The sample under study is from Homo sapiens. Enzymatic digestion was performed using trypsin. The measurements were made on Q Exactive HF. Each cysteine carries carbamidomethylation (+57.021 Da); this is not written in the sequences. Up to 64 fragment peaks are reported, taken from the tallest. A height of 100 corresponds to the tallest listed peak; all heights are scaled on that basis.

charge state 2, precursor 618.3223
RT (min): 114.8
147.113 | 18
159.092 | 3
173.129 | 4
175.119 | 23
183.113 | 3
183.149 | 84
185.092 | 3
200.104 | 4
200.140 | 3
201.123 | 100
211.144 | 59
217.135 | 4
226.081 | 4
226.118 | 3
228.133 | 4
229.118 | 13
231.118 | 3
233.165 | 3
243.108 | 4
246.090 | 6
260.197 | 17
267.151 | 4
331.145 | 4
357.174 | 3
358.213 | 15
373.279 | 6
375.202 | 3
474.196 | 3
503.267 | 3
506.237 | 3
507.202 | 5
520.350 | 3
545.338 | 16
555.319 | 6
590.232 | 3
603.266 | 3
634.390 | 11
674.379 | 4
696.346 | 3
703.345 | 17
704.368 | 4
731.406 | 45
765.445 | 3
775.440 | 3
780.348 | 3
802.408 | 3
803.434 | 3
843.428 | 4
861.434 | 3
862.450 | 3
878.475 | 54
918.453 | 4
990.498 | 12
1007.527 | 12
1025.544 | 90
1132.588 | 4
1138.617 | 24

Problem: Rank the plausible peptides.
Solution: DIQNMNFLLK 90%

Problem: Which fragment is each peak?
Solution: 147.113 -> y(1) | 260.197 -> y(2) | 373.279 -> y(3) | 520.350 -> y(4) | 634.390 -> y(5) | 1007.527 -> y(8) | 229.118 -> b(2) | 357.174 -> b(3) | 862.450 -> y(7)-NH3 | 990.498 -> y(8)-NH3 | 201.123 -> a(2) | 375.202 -> internal NFL | 507.202 -> internal NMNF